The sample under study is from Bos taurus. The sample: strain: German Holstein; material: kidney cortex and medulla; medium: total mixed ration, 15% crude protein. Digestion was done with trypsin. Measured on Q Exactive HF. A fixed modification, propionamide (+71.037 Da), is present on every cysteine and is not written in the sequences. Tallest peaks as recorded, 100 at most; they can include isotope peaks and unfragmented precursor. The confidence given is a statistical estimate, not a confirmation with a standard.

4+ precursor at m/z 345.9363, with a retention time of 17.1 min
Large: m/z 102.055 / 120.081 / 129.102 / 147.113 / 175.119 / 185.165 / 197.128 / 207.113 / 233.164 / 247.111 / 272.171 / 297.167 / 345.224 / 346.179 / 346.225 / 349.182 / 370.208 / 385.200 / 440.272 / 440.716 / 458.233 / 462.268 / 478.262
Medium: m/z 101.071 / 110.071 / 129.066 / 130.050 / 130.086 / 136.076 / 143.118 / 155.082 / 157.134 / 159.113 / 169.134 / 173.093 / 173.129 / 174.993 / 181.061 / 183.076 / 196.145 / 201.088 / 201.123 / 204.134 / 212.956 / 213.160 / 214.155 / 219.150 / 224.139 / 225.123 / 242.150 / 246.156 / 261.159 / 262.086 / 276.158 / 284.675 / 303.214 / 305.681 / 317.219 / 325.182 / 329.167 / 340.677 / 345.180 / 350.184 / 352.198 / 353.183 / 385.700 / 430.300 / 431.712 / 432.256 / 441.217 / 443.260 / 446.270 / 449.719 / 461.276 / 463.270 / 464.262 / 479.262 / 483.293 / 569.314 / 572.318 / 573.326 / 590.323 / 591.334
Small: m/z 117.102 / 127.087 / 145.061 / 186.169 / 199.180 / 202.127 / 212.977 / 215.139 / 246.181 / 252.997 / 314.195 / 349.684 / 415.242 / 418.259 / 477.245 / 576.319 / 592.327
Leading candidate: QLQLEAEEHRK
Chance of being right: 99%
Other contenders: -
Modifications: none
Elemental formula: C58H97N19O20
Theoretical neutral mass: 1379.7157 Da
Error: +0.3 ppm
Cleavages seen: 8 of 10
Species: Bos taurus
Order not shown by the fragments: Q1-L2, A6-E7
Fragment assignments: 147.113 = y1 | 303.214 = y2 | 440.272 = y3 | 569.314 = y4 | 385.200 = y6 2+ | 449.719 = y7 2+ | 242.150 = b2 | 370.208 = b3 | 483.293 = b4 | 129.102 = y1-H2O | 130.086 = y1-NH3 | 276.158 = y4-H2O 2+ | 340.677 = y5-H2O 2+ | 440.716 = y7-H2O 2+ | 224.139 = b2-H2O | 225.123 = b2-NH3 | 352.198 = b3-H2O | 353.183 = b3-NH3 | 101.071 = a1 | 214.155 = a2 | 102.055 = imm E | 110.071 = imm H | 385.700 = y6 2+ M+1 | 441.217 = y7-H2O 2+ M+1